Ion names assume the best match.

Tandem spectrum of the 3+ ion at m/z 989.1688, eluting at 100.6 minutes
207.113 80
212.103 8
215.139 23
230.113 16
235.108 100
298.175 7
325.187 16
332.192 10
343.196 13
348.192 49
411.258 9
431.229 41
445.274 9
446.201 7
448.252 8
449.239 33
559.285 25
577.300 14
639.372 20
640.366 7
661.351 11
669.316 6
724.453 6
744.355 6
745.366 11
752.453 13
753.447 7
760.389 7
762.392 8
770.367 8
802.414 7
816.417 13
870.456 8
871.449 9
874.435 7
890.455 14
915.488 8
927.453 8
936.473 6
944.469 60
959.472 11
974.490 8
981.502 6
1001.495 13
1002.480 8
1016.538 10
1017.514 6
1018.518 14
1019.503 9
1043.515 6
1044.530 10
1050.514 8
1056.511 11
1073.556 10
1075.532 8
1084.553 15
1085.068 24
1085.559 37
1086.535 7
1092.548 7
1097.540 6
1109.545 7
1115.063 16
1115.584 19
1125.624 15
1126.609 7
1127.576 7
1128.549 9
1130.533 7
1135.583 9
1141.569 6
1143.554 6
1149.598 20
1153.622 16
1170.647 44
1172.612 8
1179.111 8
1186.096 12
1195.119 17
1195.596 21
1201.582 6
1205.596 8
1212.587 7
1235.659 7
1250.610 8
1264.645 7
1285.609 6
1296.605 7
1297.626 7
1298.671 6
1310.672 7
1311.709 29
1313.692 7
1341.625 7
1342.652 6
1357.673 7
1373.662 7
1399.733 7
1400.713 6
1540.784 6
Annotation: 332.192 (y3) | 445.274 (y4) | 661.351 (y6) | 762.392 (y7) | 890.455 (y8) | 1018.518 (y9) | 1373.662 (y11) | 1195.119 (y20^2) | 235.108 (b2) | 348.192 (b3) | 449.239 (b4) | 577.300 (b5) | 974.490 (b16^2) | 745.366 (y7-17) | 1001.495 (y9-17) | 1186.096 (y20-18^2) | 1250.610 (y21-17^2) | 1357.673 (y23-17^2) | 431.229 (b4-18) | 559.285 (b5-18) | 1311.709 (b12-17) | 207.113 (a2) | 298.175 (internal PVT) | 325.187 (internal QPV) | 343.196 (internal LTQ) | 411.258 (internal PVTL) | 639.372 (internal PVTLLD)
Match: SFLTQPVTLLDIYTHW[Dioxidation]QQTSELGQK
Probability: 0.35

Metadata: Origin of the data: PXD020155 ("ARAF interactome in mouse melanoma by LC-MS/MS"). This one is from Mus musculus. The sample: strain: NRAS-mutated mouse melanoma cells; material: cultured melanoma cells; medium: HAM F-12 with 10% fetal bovine serum; extract: anti-ARAF immunoprecipitation, on-bead tryptic digest. Proteins were cut into peptides with trypsin. Fragmentation: HCD; instrument: Q Exactive HF-X.